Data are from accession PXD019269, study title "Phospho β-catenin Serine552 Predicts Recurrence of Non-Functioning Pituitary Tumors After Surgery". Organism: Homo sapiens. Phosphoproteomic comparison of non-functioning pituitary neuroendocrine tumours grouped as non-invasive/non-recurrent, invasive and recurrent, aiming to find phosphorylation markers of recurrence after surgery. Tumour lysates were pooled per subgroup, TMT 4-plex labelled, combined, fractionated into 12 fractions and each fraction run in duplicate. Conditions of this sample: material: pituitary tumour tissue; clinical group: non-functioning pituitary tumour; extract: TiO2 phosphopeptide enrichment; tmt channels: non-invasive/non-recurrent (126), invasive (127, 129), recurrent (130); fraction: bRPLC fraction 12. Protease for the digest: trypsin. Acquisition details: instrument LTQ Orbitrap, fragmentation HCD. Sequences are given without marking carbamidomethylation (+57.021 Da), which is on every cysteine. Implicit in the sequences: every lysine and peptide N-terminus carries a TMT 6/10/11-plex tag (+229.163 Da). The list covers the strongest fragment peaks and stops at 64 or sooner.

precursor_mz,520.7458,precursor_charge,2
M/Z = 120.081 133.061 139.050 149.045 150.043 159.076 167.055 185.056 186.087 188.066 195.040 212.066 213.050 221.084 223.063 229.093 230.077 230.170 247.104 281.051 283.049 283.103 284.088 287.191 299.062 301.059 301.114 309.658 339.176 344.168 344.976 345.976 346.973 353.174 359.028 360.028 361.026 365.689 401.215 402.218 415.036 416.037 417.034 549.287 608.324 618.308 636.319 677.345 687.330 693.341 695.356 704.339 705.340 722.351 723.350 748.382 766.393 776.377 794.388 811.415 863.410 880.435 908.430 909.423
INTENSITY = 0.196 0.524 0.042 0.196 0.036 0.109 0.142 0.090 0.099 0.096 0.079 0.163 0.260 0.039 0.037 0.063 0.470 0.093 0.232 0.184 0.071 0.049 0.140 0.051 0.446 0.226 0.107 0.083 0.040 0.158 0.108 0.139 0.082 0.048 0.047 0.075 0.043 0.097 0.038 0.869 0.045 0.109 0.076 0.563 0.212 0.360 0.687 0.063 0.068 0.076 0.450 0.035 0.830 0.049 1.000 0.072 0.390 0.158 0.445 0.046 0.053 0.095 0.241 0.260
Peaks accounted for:
| m/z | ion |
|---|---|
| 723.350 | b5 |
| 402.218 | b2 |
| 705.340 | b5-H2O |
| 636.319 | b4 |
| 549.287 | b3 |
| 133.061 | y1 |
| 230.077 | y2-NH3 |
| 695.356 | a5 |
| 794.388 | b6 |
| 766.393 | a6 |
| 618.308 | b4-H2O |
| 908.430 | b7 |
| 247.104 | y2 |
| 608.324 | a4 |
| 120.081 | immonium F |
| 776.377 | b6-H2O |
| 159.076 | int SA |
| 301.114 | y3-NH3 |
| 186.087 | int AN |
| 880.435 | a7 |
| 230.170 | tag ion |
| 229.093 | y2-H2O |
| 287.191 | b1 |
Putative peptide: GDFSSANN (confidence 99%)
PTMs: only the fixed ones
Formula: C40[13C]4H66N11[15N]O17
Monoisotopic mass: 1039.4773 Da
Precursor error: -0.3 ppm
Bonds covered: 7 of 7
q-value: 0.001